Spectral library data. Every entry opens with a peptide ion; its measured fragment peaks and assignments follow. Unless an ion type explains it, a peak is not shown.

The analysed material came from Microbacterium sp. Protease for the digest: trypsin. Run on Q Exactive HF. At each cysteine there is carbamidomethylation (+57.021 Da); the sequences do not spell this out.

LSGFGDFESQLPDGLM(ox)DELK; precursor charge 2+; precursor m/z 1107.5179
173.127 | 28 [a_2],
205.097 | 33 [GF internal],
216.098 | 36 [SQ internal],
240.133 | 56 [b_3-18],
260.197 | 89 [y_2],
277.119 | 37 [FE internal],
320.123 | 84 [FGD internal],
371.228 | 32 [y_3-18],
377.144 | 40 [GFGD internal],
462.235 | 31 [b_5],
504.265 | 41 [y_4],
559.258 | 33 [b_6-18],
577.266 | 36 [b_6],
645.255 | 48 [PDGLM(ox)D internal],
651.302 | 125 [y_5],
706.316 | 47 [b_7-18],
821.409 | 310 [y_7],
936.437 | 32 [y_8],
937.435 | 37 [y_8 isotope],
969.488 | 395 [y_9-64],
1033.488 | 999 [y_9],
1051.446 | 109 [b_10-17],
1068.465 | 50 [b_10],
1082.571 | 54 [y_10-64],
1146.558 | 177 [y_10],
1163.553 | 90 [b_11-18],
1181.534 | 38 [b_11],
1297.655 | 46 [y_12-64],
1361.658 | 174 [y_12],
1362.664 | 220 [y_12 isotope],
1490.693 | 38 [y_13]
Assignment confidence: secure, 99%

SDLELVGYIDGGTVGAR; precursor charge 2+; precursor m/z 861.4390
136.076 | 104 [immonium Y],
175.119 | 179 [y_1],
185.166 | 38 [LV-28 internal],
201.123 | 28 [TV internal],
203.066 | 31 [b_2],
213.160 | 30 [LV internal],
215.140 | 37 [LE-28 internal],
243.134 | 230 [LE internal],
298.139 | 24 [b_3-18],
303.178 | 225 [y_3],
316.150 | 159 [b_3],
356.218 | 82 [LEL internal],
358.161 | 42 [DLE internal],
427.181 | 88 [b_4-18],
445.193 | 267 [b_4],
530.282 | 35 [a_5],
540.270 | 39 [b_5-18],
558.276 | 145 [b_5],
617.334 | 326 [y_7],
657.351 | 26 [b_6],
714.366 | 25 [b_7],
732.361 | 163 [y_8],
845.448 | 252 [y_9],
1008.518 | 176 [y_10],
1065.532 | 999 [y_11],
1164.604 | 365 [y_12],
1277.675 | 145 [y_13]
Assignment confidence: secure, 99%